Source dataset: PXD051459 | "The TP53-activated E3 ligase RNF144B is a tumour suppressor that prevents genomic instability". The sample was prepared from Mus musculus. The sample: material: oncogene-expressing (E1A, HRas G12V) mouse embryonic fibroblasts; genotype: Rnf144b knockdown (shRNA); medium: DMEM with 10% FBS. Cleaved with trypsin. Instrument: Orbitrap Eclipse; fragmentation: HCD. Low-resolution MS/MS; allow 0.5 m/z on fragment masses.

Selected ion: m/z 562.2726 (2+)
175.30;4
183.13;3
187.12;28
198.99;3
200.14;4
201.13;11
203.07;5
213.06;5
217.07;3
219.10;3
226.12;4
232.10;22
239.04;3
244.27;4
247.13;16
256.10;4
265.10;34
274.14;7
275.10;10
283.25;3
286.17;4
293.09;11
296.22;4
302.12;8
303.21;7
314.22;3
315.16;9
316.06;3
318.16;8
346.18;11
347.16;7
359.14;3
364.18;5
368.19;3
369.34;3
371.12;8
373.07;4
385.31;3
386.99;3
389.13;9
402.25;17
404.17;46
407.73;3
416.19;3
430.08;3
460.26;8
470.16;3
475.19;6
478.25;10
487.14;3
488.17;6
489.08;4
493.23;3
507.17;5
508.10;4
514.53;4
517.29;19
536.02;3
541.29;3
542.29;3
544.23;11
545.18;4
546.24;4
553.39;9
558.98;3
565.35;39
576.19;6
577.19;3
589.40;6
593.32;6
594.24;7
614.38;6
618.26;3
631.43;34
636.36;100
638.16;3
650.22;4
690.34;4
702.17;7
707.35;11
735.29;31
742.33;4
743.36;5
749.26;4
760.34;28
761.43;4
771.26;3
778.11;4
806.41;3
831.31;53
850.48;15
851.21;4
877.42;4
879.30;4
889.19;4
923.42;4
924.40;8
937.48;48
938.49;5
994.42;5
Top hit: GESDVAYVQR - almost certain
Mods: none | Calculated monoisotopic mass: 1122.5306 Da | Precursor error: +0.1 ppm | Cleavages seen: 7 of 9 | Organism: Mus musculus
Explained peaks: y2 +QR at 303.21, y3 +V at 402.25, y4 +Y at 565.35, y5 +A at 636.36, y6 +V at 735.29, y7 +D at 850.48, y8 +S at 937.48, b2 +GE at 187.12, b3 +S at 274.14, b4 +D at 389.13, b5 +V at 488.17, y2-NH3 at 286.17, b3-H2O at 256.10, b4-H2O at 371.12, b5-H2O at 470.16, b6-H2O at 541.29, a5 or y8-H2O²⁺ at 460.26, parent-H2O²⁺ at 553.39, y8 M+1 at 938.49